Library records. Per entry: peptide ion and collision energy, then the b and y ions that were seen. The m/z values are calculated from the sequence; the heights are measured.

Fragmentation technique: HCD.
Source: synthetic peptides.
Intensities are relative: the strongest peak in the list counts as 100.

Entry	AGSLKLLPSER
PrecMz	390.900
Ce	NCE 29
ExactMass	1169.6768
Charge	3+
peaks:
#1 (129.066,7) (b2)
#2 (175.119,17) (y1)
#3 (216.098,4) (b3)
#4 (244.627,28) (y4++)
#5 (304.162,4) (y2)
#6 (329.182,6) (b4)
#7 (391.194,50) (y3)
#8 (421.758,4) (y7++)
#9 (457.277,7) (b5)
#10 (488.246,100) (y4)
#11 (521.816,1) (y9++)
#12 (550.327,5) (y10++)
#13 (570.361,32) (b6)
#14 (601.330,17) (y5)
#15 (683.445,6) (b7)
#16 (714.414,20) (y6)
#17 (842.509,5) (y7)

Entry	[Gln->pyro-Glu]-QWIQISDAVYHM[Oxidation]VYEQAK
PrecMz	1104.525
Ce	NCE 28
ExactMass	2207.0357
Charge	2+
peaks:
#1 (147.113,21) (y1)
#2 (218.150,25) (y2)
#3 (298.119,6) (b2)
#4 (346.208,20) (y3)
#5 (411.203,70) (b3)
#6 (475.251,25) (y4)
#7 (539.261,100) (b4)
#8 (592.774,5) (y9++)
#9 (638.314,30) (y5)
#10 (652.345,79) (b5)
#11 (677.827,15) (y11++)
#12 (737.383,13) (y6)
#13 (739.377,18) (b6)
#14 (778.856,19) (y13++)
#15 (835.398,24) (y14++)
#16 (854.404,11) (b7)
#17 (867.403,13) (b14++)
#18 (884.418,19) (y7)
#19 (899.427,32) (y15++)
#20 (925.441,27) (b8)
#21 (931.925,6) (b15++)
#22 (955.969,16) (y16++)
#23 (1021.477,44) (y8)
#24 (1024.510,12) (b9)
#25 (1031.472,13) (b17++)
#26 (1184.541,58) (y9)
#27 (1283.609,23) (y10)
#28 (1324.632,11) (b11)
#29 (1354.646,27) (y11)
#30 (1469.673,17) (y12)
#31 (1471.667,11) (b12)
#32 (1556.705,55) (y13)
#33 (1570.736,12) (b13)
#34 (1669.789,16) (y14)
#35 (1733.799,7) (b14)
#36 (1862.842,6) (b15)

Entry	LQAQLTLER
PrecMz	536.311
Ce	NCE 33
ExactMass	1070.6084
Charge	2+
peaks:
#1 (175.119,20) (y1)
#2 (242.150,30) (b2)
#3 (304.162,3) (y2)
#4 (313.187,8) (b3)
#5 (417.246,5) (y3)
#6 (441.246,2) (b4)
#7 (518.293,19) (y4)
#8 (631.377,21) (y5)
#9 (759.436,24) (y6)
#10 (830.473,100) (y7)
#11 (958.532,6) (y8)

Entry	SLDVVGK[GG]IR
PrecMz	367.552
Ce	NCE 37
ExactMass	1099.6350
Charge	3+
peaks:
#1 (175.119,31) (y1)
#2 (201.123,26) (b2)
#3 (265.674,4) (y3++)
#4 (288.203,23) (y2)
#5 (294.185,1) (y4++)
#6 (316.150,29) (b3)
#7 (530.341,43) (y3)
#8 (587.362,100) (y4)
#9 (686.431,60) (y5)
#10 (785.499,3) (y6)
#11 (900.526,2) (y7)